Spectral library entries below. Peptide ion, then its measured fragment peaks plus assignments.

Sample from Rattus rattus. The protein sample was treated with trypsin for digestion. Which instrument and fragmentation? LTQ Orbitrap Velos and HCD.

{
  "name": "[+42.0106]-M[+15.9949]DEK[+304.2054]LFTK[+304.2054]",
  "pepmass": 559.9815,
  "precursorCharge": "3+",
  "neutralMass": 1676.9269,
  "msms": [[190.053,1.00,"b1"],[201.184,0.50],[552.363,0.39,"y2"],[451.315,0.35,"y1"],[219.194,0.32],[677.373,0.29,"int DEK[+304.2054]"],[562.348,0.26],[203.183,0.25],[305.210,0.25,"whole tag"],[143.100,0.18],[305.080,0.18,"b2"],[245.077,0.17],[388.284,0.16],[145.107,0.15],[699.431,0.15,"y3"],[141.094,0.14],[221.194,0.14],[468.211,0.13],[401.714,0.13],[147.109,0.12],[866.421,0.12,"b4"],[802.421,0.12,"b4-CH4SO"],[205.190,0.11],[162.058,0.11,"a1"],[110.071,0.11],[659.363,0.10,"int DEK[+304.2054]-H2O"],[445.120,0.09],[241.081,0.08,"b2-CH4SO"],[148.043,0.08],[223.201,0.07],[188.110,0.07],[129.102,0.06],[342.130,0.06],[187.126,0.06],[590.342,0.06],[176.107,0.06],[370.124,0.06,"b3-CH4SO"],[177.096,0.06],[161.111,0.05],[139.086,0.05]]
}
Reliability: 0.99

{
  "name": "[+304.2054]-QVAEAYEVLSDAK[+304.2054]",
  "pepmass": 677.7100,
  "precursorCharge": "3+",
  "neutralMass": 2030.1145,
  "msms": [[803.454,1.00,"b5"],[136.076,0.98,"imm(Y)"],[732.417,0.91,"b4"],[433.269,0.85,"b1"],[532.337,0.60,"b2"],[603.374,0.43,"b3"],[522.352,0.39,"y2"],[1095.561,0.37,"b7"],[451.316,0.34,"y1"],[201.184,0.33],[966.518,0.29,"b6"],[724.413,0.27,"y4"],[219.195,0.22],[102.055,0.22,"imm(E)"],[293.114,0.20,"int YE"],[203.184,0.19],[302.190,0.16],[366.713,0.16],[637.380,0.14,"y3"],[504.343,0.13,"a2"],[201.087,0.12,"int AE"],[221.195,0.12],[207.113,0.11,"int AY-CO"],[266.672,0.10],[147.110,0.10],[205.190,0.10],[704.422,0.10,"a4"],[305.210,0.09,"whole tag"],[143.101,0.09],[201.124,0.09,"int LS"],[141.094,0.09],[185.165,0.08],[145.108,0.08],[402.231,0.08],[938.521,0.08,"a6"],[405.273,0.08,"a1"],[775.459,0.08,"a5"],[837.495,0.07,"y5"],[235.108,0.07,"int AY"],[1067.568,0.06,"a7"]]
}
Reliability: 0.99

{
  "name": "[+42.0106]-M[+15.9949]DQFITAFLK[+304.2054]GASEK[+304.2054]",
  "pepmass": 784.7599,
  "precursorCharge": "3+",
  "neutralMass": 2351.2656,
  "msms": [[190.053,1.00,"b1"],[201.184,0.36],[445.120,0.27],[244.093,0.23,"int DQ"],[580.208,0.17,"b4"],[322.107,0.14],[433.139,0.14,"b3"],[219.194,0.12],[795.448,0.11,"y5"],[451.315,0.10,"y1"],[203.183,0.10],[145.101,0.08],[305.080,0.08,"b2"],[369.139,0.08,"b3-CH4SO"],[516.210,0.08,"b4-CH4SO"],[346.142,0.07],[205.190,0.07],[143.101,0.07],[133.061,0.07],[305.210,0.06,"whole tag"],[667.391,0.06,"y3"],[221.194,0.05],[391.161,0.05,"int DQF"],[233.164,0.05],[162.059,0.05,"a1"],[163.110,0.04],[320.162,0.04,"int TAF"],[429.087,0.04],[141.094,0.03],[580.361,0.03,"y2"],[258.111,0.03],[388.285,0.03],[147.109,0.03],[188.110,0.03],[241.081,0.03,"b2-CH4SO"],[374.136,0.03],[518.326,0.03],[129.102,0.03],[139.087,0.03],[461.302,0.03]]
}
Reliability: 0.99

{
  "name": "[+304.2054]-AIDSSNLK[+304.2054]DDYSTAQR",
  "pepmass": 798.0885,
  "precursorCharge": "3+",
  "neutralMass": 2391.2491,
  "msms": [[376.246,1.00,"b1"],[201.184,0.96],[725.358,0.76,"y6"],[175.119,0.56,"y1"],[203.184,0.53],[604.357,0.42,"b3"],[840.385,0.36,"y7"],[219.195,0.30],[955.415,0.29,"y8"],[205.190,0.28],[141.094,0.22],[489.331,0.22,"b2"],[143.101,0.21],[159.104,0.18],[147.109,0.18],[145.108,0.18],[475.265,0.17,"y4"],[136.076,0.16,"imm(Y)"],[221.194,0.16],[163.111,0.16],[445.121,0.16],[562.292,0.15,"y5"],[892.466,0.14,"b6"],[305.210,0.13,"whole tag"],[286.151,0.13,"y2-NH3"],[348.252,0.13,"a1"],[139.086,0.11],[269.123,0.10],[691.397,0.09,"b4"],[304.227,0.09],[374.215,0.09,"y3"],[170.099,0.09],[303.176,0.09,"y2"],[161.111,0.08],[187.126,0.08],[158.092,0.07,"y1-NH3"],[340.163,0.07],[708.332,0.07,"y6-NH3"],[737.354,0.06],[1508.498,0.06]]
}
Reliability: 0.99

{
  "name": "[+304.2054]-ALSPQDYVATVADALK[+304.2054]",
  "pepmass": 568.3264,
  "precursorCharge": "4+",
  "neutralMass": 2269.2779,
  "msms": [[451.315,1.00,"y1"],[376.247,0.51,"b1"],[576.362,0.51,"b3"],[136.076,0.47,"imm(Y)"],[489.331,0.41,"b2"],[341.146,0.39,"int PQD"],[916.499,0.37,"b6"],[564.398,0.32,"y2"],[449.749,0.30],[445.120,0.28],[558.352,0.24,"b3-H2O"],[201.184,0.18],[1079.563,0.17,"b7"],[219.194,0.15],[458.754,0.14],[226.118,0.14,"int PQ"],[635.435,0.13,"y3"],[254.150,0.13],[531.280,0.13],[821.501,0.12,"y5"],[750.465,0.11,"y4"],[221.194,0.11],[203.184,0.11],[507.342,0.10],[517.282,0.10],[898.492,0.10,"b6-H2O"],[305.209,0.09,"whole tag"],[757.347,0.08],[540.285,0.08],[187.071,0.08,"int AD"],[666.357,0.08],[201.123,0.08,"int LS"],[173.128,0.08,"int LS-CO"],[251.103,0.07,"int DY-CO"],[286.140,0.07,"int VAD"],[504.208,0.07,"int PQDY"],[279.098,0.07,"int DY"],[548.370,0.07,"a3"],[282.702,0.06,"y2^2+"],[428.177,0.06,"int SPQD"]]
}
Reliability: 0.99